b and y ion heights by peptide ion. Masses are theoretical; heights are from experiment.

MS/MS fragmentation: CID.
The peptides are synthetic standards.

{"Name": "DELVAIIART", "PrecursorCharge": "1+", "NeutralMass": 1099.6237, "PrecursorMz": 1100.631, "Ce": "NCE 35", "moz": [985.604,856.561,981.573,641.350,528.266,754.435,358.161,457.229,644.409,825.472,743.477,573.372,460.288,347.204], "rel": [999,396,336,104,102,51,37,34,26,22,17,16,12,5], "annotation": ["y9","y8","b9","b6","b5","b7","b3","b4","y6","b8","y7","y5","y4","y3"]}

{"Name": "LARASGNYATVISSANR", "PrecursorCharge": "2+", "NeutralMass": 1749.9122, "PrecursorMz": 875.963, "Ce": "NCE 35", "moz": [847.463,918.500,1217.664,1104.580,647.347,1410.697,833.426,1339.660,746.416,534.263,1252.628,1576.808,1081.564,1005.511,788.908,783.903,819.421,670.334,670.363,904.464,1304.696,499.299,1195.607,1391.728,341.230,503.259,1462.765,598.307,541.285,360.199,556.320,652.852,696.367,412.267,447.231,609.336,417.217,289.162,424.235], "rel": [999,976,976,918,883,839,726,718,685,652,601,596,588,478,451,424,403,388,388,385,366,265,262,228,220,217,207,175,147,140,129,128,123,122,119,108,72,62,32], "annotation": ["y8","y9","b12","b11","y6","y14","b8","y13","y7","y5","y12","b16","y10","b10","b16²⁺","y15²⁺","y16²⁺","y13²⁺","b7","b9","b13","b5","y11","b14","b3","b10²⁺","b15","y11²⁺","y10²⁺","y3","b6","b13²⁺","b14²⁺","b4","y4","b12²⁺","b8²⁺","y2","y8²⁺"]}

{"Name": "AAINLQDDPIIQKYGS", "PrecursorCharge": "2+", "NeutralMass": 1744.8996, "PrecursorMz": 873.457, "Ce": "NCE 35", "moz": [1164.626,695.372,582.288,841.405,1292.684,820.936,905.509,792.425,454.230,1051.542,802.420,1263.622,1135.563,808.456,726.378,1020.536,1420.779,611.351,745.878,483.293,370.208,938.458,1376.706,710.893,1490.749,326.135,568.285,453.258,256.166,1583.843], "rel": [999,866,819,771,747,639,632,628,581,542,288,266,240,235,227,227,207,145,124,121,111,105,98,69,65,57,32,18,8,3], "annotation": ["b11","y6","y5","b8","b12","b15²⁺","y8","b14²⁺","y4","b10","y14²⁺","y11","y10","y7","b7","y9","b13","b6","y13²⁺","b5","b4","b9","y12","b13²⁺","y13","y3","y10²⁺","y8²⁺","b3","b14"]}

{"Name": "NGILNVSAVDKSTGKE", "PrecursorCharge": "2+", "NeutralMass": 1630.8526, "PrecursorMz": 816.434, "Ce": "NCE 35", "moz": [1021.516,742.907,764.378,649.352,1234.627,674.359,1347.711,863.447,759.412,1120.584,934.484,611.351,285.156,868.489,983.516,1198.643,521.257,1299.690,678.859,769.420,698.383,650.349,730.901,434.225,1356.712,1111.611,398.240,333.177,512.283,556.309,276.155,511.262,432.227,1484.807], "rel": [999,761,460,429,358,354,322,310,286,285,266,246,206,187,186,167,162,147,137,130,128,122,119,108,91,80,67,63,63,50,34,33,26,11], "annotation": ["y10","b15²⁺","y7","y6","y12","y13²⁺","y13","y8","y15²⁺","y11","y9","b6","b3","b9","b10","b12","y5","b13","b14²⁺","b8","b7","b13²⁺","y14²⁺","y4","b14","b11","b4","y3","b5","b11²⁺","y2","y10²⁺","y8²⁺","b15"]}

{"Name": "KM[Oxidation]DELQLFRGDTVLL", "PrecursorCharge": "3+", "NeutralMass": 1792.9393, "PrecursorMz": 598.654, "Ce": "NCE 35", "moz": [831.930,775.388,245.186,725.853,517.306,589.305,675.330,581.335,617.350,617.816,344.254,437.721,445.302,381.179,773.452,761.350,920.520,520.207,560.329,633.291,1033.604,759.912,874.434,460.764,511.255,260.607,702.398,391.165,317.149,276.138,1021.502,196.086], "rel": [999,899,60,52,47,21,20,15,5,5,5,5,5,4,3,3,3,3,2,2,2,1,1,1,1,1,1,1,1,1,1,1], "annotation": ["b14²⁺","b13²⁺","y2","b12²⁺","y9²⁺","b9²⁺","b11²⁺","y10²⁺","y6","b10²⁺","y3","b7²⁺","y4","b6²⁺","y7","b6","y8","b4","y5","b5","y9","y13²⁺","b7","y8²⁺","b8²⁺","b4²⁺","y12²⁺","b3","b5²⁺","b2","b8","b3²⁺"]}

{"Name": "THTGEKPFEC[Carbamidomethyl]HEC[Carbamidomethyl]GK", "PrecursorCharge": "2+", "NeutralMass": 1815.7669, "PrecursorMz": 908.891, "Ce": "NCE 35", "moz": [1163.461,789.837,790.297,654.321,1477.620,526.226,1291.556,1027.484,835.838,807.327,1453.616,1578.667,364.165,1324.574,858.367,340.162,630.266,493.208,1187.515,739.314,919.340,898.442,727.312,1066.408,662.791,646.282,1420.598,397.183,751.373,594.261,710.803,1613.647,582.234,1670.669,1715.726,376.190], "rel": [999,966,966,294,213,207,203,195,178,176,147,132,126,115,90,87,86,77,66,65,50,47,38,37,27,26,19,17,10,5,5,2,2,2,1,1], "annotation": ["y9","y13²⁺","y6","b6","y12","b5","y10","b9","b14²⁺","b13²⁺","b12","y13","y3","b11","y14²⁺","b3","y5","y4","b10","y12²⁺","y7","b8","b12²⁺","y8","b11²⁺","y10²⁺","y11","b4","b7","b10²⁺","y11²⁺","b13","y9²⁺","b14","y14","b7²⁺"]}

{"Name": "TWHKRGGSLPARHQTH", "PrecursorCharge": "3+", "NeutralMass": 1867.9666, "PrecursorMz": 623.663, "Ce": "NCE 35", "moz": [857.456,791.427,806.932,846.433,512.278,722.898,423.720,742.903,522.242,674.373,1023.548,658.850,257.124,425.193,355.198,552.289,709.389,288.134,749.380,580.800,560.804,523.778,678.343,480.262,596.323,385.183,455.736,553.288,375.194,959.517,412.220,339.675,213.100,766.411,1160.592,1046.549,910.464,1191.638,277.148,1103.570,1347.739,193.095], "rel": [999,835,829,578,462,446,350,341,295,245,187,109,100,100,84,84,72,58,57,53,52,49,46,35,31,27,24,21,16,14,13,12,11,11,9,8,8,5,5,5,4,1], "annotation": ["b15²⁺","y14²⁺","b14²⁺","y7","b9²⁺","y13²⁺","y7²⁺","b13²⁺","y4","b12²⁺","b9","y12²⁺","y2","b3","b5²⁺","y10²⁺","b5","b2","y6","y11²⁺","b10²⁺","y9²⁺","y5","y8²⁺","b11²⁺","y3","b8²⁺","b4","y6²⁺","y8","b7²⁺","y5²⁺","b3²⁺","b6","y11","y9","b8","b11","b4²⁺","y10","b12","y3²⁺"]}

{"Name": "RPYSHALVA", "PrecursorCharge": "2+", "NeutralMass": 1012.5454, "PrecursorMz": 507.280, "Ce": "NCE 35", "moz": [413.222,462.756,356.680,825.437,712.353,321.161,641.315,189.123,373.245,302.207,254.161,760.399,417.224,429.229,857.452,597.336,510.303,299.171,504.257,924.505], "rel": [999,984,339,96,76,42,40,33,8,8,6,5,4,3,3,2,1,1,1,1], "annotation": ["b7²⁺","b8²⁺","b6²⁺","b7","b6","b5²⁺","b5","y2","y4","y3","b2","y7","b3","y8²⁺","y8","y6","y5","y6²⁺","b4","b8"]}

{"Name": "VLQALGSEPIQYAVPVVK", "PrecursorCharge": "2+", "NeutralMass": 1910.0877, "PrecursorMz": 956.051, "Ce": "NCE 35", "moz": [1113.667,442.302,1469.800,1386.763,798.436,1242.709,1329.741,525.340,541.371,1370.731,849.975,775.471,612.408,669.393,582.361,903.530,1499.847,1299.694,412.255,1136.631,341.218,1570.884,1008.572,785.946,1665.921,750.427,1764.990,557.337,1016.614,345.250,1566.853,895.488,665.374,906.517,621.858,1698.943], "rel": [999,869,526,493,361,187,186,152,98,89,85,82,72,66,61,58,53,48,45,41,34,33,26,20,17,16,12,12,10,8,6,5,3,3,1,1], "annotation": ["y10","y4","b14","y13","b8","y11","y12","b5","y5","b13","y16²⁺","y7","y6","b7","b6","y8","y14","b12","b4","b11","b3","y15","b10","y15²⁺","b16","y14²⁺","b17","y10²⁺","y9","y3","b15","b9","y12²⁺","y17²⁺","y11²⁺","y16"]}